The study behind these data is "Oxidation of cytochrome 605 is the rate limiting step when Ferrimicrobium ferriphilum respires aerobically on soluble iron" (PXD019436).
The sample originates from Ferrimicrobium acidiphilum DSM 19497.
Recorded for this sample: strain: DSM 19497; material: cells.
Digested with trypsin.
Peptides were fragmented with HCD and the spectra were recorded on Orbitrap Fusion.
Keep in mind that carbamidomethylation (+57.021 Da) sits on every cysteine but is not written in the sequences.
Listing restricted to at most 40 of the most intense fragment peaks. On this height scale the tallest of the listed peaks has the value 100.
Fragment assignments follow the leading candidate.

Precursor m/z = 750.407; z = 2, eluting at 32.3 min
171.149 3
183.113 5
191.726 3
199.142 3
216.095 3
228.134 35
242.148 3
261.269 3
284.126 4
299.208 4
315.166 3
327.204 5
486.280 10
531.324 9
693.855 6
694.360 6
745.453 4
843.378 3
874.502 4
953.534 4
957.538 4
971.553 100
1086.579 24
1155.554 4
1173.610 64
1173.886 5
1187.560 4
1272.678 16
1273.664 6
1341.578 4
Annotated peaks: {"971.55": "y9", "1173.61": "y11", "228.13": "b3", "1086.58": "y10", "1272.68": "y12", "486.28": "y9^2", "531.32": "y5", "327.20": "b4", "874.50": "y8", "745.45": "y7", "299.21": "a4", "953.53": "y9-H2O", "171.15": "internal-VV-CO", "199.14": "internal-VV"}
Leading candidate: GAVVSDPETIATAIR
Reliability: secure
PTMs: none; Share of listed intensity explained: 81%; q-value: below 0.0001; From protein: Threonine synthase (thrC, A0A0D8FX78); Organism: Ferrimicrobium acidiphilum; Measured neutral mass: 1498.799 Da